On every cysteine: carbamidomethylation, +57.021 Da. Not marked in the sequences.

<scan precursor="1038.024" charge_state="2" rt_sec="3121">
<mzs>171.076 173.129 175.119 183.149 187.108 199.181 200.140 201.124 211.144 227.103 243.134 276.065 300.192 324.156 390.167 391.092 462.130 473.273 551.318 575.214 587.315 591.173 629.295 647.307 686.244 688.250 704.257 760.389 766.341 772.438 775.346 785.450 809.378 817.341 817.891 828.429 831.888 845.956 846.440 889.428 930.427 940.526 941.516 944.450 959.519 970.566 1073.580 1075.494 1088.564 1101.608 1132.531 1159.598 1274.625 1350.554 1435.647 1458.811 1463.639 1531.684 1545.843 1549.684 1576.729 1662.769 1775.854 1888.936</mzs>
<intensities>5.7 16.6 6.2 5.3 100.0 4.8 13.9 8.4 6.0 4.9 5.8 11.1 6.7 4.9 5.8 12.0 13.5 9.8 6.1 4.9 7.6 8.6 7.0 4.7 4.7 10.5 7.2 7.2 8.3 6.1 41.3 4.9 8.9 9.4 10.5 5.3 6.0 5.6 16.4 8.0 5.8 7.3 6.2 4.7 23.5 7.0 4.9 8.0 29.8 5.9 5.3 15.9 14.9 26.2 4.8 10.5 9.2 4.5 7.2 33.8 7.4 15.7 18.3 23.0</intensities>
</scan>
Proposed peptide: AKPYEGSILEADCDILIPA
Confidence: firm, 99%
Modified residues: only the fixed ones
Formula: C92H147N21O31S
Bonds covered: 10 of 18
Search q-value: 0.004
Source protein: Glutamate dehydrogenase 1, mitochondrial (GLUD1, P00367)
Position in protein: 364-382
Organism: Homo sapiens
Observed mass: 2074.033 Da
Identified fragments: 187.108 -> y2; 300.192 -> y3; 200.140 -> b2; 846.440 -> b8; 959.519 -> b9; 1088.564 -> b10; 1159.598 -> b11; 1274.625 -> b12; 1549.684 -> b14; 775.346 -> b14++; 1662.769 -> b15; 831.888 -> b15++; 1775.854 -> b16; 1888.936 -> b17; 629.295 -> b6-NH3; 828.429 -> b8-H2O; 941.516 -> b9-H2O; 1531.684 -> b14-H2O; 766.341 -> b14-H2O++; 173.129 -> internal SI-CO; 183.149 -> internal IP-CO; 201.124 -> internal SI; 211.144 -> internal IP; 243.134 -> internal LE; 276.065 -> internal DC; 390.167 -> internal PYE; 391.092 -> internal DCD; 462.130 -> internal ADCD; 647.307 -> internal PYEGSI

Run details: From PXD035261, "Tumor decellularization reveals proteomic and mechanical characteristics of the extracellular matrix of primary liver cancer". Organism of origin: Homo sapiens. Protease for the digest: trypsin. Peptides were fragmented with HCD and the spectra were recorded on Orbitrap Fusion Lumos.